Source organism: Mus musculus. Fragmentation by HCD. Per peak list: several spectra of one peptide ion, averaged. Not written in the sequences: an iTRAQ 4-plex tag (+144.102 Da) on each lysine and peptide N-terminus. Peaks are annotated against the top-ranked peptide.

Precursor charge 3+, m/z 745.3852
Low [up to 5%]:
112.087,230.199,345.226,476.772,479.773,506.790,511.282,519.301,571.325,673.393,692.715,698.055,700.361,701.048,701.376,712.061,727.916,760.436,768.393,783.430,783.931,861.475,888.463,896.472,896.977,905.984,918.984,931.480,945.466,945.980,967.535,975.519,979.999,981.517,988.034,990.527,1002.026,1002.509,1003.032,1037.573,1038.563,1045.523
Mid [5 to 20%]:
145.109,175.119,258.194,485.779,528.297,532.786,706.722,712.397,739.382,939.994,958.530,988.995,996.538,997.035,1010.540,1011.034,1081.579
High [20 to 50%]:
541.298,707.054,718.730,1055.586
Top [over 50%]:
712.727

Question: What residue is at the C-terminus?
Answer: Arginine (R).

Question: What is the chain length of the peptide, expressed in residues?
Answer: It contains 18 residues.

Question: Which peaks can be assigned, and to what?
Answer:
- imm. R-NH3, 112.087
- intact tag, 145.109
- y1, 175.119
- a1, 230.199
- b1, 258.194
- b2, 345.226
- y9 2+, 479.773
- b7 2+, 506.790
- y10-H2O 2+, 519.301
- y10 2+, 528.297
- b8-H3PO4 2+, 541.298
- b4, 571.325
- y6, 673.393
- b5, 700.361
- prec-H3PO4 3+, 712.727
- prec-H2O 3+, 739.382
- y7, 760.436
- y14-H3PO4 2+, 783.430
- y14-H3PO4 2+ M+1, 783.931
- y8, 861.475
- y16-H3PO4 2+, 896.472
- y16-H3PO4 2+ M+1, 896.977
- y17-H3PO4 2+, 939.994
- y16 2+, 945.466
- y16 2+ M+1, 945.980
- y9, 958.530
- y17-H2O 2+, 979.999
- b17-H3PO4 2+, 981.517
- y17 2+, 988.995
- y10-H2O, 1037.573
- y10-NH3, 1038.563
- y10, 1055.586
- b8-H3PO4, 1081.579

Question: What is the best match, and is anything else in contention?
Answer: ISPEERRS(ph)PPTSGLQSLR (99%)

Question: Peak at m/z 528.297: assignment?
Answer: What appears at m/z 528.297 is y10 2+, namely the last 10 residues (PPTSGLQSLR), charge 2+.

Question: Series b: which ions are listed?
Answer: b1, b2, b4, b5 and b7.

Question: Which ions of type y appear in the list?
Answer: y1, y6, y7, y8, y9, y10, y16 and y17.

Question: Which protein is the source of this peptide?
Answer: Fos-related antigen 2 (Fosl2, P47930), residues 193 to 210.